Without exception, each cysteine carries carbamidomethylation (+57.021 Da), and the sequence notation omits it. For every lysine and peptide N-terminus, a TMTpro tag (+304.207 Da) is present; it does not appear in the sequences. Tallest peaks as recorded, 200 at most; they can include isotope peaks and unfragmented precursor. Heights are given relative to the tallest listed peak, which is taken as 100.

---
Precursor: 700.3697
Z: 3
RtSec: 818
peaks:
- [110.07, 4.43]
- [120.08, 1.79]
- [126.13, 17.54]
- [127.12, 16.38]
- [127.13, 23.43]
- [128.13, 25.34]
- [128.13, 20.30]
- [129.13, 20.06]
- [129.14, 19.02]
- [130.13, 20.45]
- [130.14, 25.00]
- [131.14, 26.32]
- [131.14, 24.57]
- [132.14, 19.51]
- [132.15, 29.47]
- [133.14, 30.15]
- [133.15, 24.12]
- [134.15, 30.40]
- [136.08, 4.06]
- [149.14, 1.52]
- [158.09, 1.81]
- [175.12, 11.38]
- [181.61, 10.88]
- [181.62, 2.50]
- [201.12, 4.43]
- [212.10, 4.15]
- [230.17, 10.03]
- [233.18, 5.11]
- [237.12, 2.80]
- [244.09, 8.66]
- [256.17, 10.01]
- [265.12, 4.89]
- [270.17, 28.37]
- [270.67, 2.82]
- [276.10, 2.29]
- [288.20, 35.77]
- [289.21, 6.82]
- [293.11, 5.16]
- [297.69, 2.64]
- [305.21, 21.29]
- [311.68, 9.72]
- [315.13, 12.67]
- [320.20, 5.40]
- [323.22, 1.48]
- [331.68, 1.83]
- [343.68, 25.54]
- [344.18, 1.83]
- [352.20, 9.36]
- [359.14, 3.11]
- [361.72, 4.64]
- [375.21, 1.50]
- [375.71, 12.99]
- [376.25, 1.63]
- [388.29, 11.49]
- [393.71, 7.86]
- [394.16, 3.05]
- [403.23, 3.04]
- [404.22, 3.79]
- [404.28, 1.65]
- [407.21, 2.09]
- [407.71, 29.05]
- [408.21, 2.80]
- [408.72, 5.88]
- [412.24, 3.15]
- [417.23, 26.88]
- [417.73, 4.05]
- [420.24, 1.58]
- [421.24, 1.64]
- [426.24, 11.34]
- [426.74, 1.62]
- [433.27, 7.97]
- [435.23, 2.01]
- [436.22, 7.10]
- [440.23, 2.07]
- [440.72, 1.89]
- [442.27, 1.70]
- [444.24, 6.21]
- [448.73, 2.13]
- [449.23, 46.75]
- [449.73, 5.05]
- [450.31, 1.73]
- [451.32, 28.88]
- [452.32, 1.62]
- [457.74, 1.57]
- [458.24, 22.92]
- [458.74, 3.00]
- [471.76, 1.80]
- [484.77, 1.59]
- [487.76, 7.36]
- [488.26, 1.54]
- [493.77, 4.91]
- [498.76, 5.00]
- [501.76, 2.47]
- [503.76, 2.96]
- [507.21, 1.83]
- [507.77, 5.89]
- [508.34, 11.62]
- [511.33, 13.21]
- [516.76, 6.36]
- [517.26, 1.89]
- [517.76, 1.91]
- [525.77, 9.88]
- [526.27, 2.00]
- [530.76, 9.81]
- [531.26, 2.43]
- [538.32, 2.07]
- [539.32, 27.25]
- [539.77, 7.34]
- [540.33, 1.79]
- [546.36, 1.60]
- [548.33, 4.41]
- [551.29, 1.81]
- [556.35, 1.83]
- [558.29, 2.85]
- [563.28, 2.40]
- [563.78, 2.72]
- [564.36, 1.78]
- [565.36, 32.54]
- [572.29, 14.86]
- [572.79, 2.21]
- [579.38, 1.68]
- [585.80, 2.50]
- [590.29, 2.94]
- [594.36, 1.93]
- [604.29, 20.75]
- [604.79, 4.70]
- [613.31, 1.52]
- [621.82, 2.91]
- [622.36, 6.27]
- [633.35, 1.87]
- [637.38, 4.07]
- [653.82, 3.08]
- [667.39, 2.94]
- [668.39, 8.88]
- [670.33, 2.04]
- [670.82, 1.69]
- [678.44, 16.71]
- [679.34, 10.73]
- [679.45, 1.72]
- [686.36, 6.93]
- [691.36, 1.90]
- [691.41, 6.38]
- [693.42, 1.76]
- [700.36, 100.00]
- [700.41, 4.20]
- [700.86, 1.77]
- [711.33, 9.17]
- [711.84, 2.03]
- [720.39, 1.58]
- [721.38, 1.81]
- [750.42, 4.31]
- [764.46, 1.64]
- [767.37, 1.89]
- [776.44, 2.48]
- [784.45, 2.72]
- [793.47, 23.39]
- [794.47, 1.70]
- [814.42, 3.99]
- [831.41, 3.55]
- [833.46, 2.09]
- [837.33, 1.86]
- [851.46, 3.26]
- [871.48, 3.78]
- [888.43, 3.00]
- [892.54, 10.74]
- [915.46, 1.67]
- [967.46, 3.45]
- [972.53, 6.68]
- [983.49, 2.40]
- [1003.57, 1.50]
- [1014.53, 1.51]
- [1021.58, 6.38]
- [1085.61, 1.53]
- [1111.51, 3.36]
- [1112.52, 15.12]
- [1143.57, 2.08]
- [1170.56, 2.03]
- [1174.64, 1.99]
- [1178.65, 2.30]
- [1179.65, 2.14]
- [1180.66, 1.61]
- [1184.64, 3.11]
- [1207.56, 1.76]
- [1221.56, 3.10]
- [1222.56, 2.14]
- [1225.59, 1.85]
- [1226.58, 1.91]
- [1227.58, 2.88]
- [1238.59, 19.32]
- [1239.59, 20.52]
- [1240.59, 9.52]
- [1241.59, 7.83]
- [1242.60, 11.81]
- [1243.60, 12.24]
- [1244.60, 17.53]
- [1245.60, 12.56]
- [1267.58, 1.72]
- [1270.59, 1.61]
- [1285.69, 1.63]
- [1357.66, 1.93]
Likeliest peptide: PHM[Oxidation]QTYEVDLNK
Match probability: 99%
Modifications: oxidation on M3
Calculated monoisotopic mass: 2098.1014 Da
Precursor error: -6.7 ppm
Bond coverage: 10 of 11
Source protein: Succinate dehydrogenase [ubiquinone] iron-sulfur subunit, mitochondrial (SDHB, P21912)
Location: 56-67
Order not fixed by the main ion series: P1-H2
Matched peaks: y1 +K = 451.32; y2 +N = 565.36; y3 +L = 678.44; y4 +D = 793.47; y5 +V = 892.54; y6 +E = 1021.58; y7 +Y = 1184.64; y8 +T = 1285.69; b2 +PH = 539.32; b2²⁺ = 270.17; b3 +M[Oxidation] = 686.36; b3²⁺ = 343.68; b4 +Q = 814.42; b4²⁺ = 407.71; b5 +T = 915.46; b5²⁺ = 458.24; b6²⁺ +Y = 539.77; b7 +E = 1207.56; b7²⁺ = 604.29; b8²⁺ +V = 653.82; b9²⁺ +D = 711.33; y2-NH3 = 548.33; y4-NH3 = 776.44; y6-H2O = 1003.57; b3-CH4SO = 622.36; b4-CH4SO = 750.42; b5-CH4SO = 851.46; b5-H2O²⁺ = 449.23; b6-CH4SO = 1014.53; b6-H2O²⁺ = 530.76; b7-CH4SO = 1143.57; b9-CH4SO = 1357.66; a2 = 511.33; TY-CO internal = 237.12; TY internal = 265.12; M[Oxidation]Q internal = 276.10; YE internal = 293.11; TYE internal = 394.16; YEVD internal = 507.21; immonium H = 110.07; immonium Y = 136.08; intact tag = 305.21; reporter = 126.13; reporter = 127.12; reporter = 127.13; reporter = 128.13; reporter = 128.13; reporter = 129.13; reporter = 129.14; reporter = 130.13; reporter = 130.14; reporter = 131.14; reporter = 131.14; reporter = 132.14; reporter = 132.15; reporter = 133.14; reporter = 133.15; reporter = 134.15; b2²⁺ iso1 = 270.67; b3²⁺ iso1 = 344.18; b4²⁺ iso1 = 408.21; b5-H2O²⁺ iso1 = 449.73; y1 iso1 = 452.32; b5²⁺ iso1 = 458.74; b6-H2O²⁺ iso1 = 531.26; b2 iso1 = 540.33; b7²⁺ iso1 = 604.79; y3 iso1 = 679.45; b9²⁺ iso1 = 711.84; y4 iso1 = 794.47

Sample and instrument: The sample analysed here came from Homo sapiens. Recorded for this sample: material: Merkel cell carcinoma cells. Cleavage enzyme: trypsin. Instrument: Orbitrap Eclipse (fragmentation by HCD).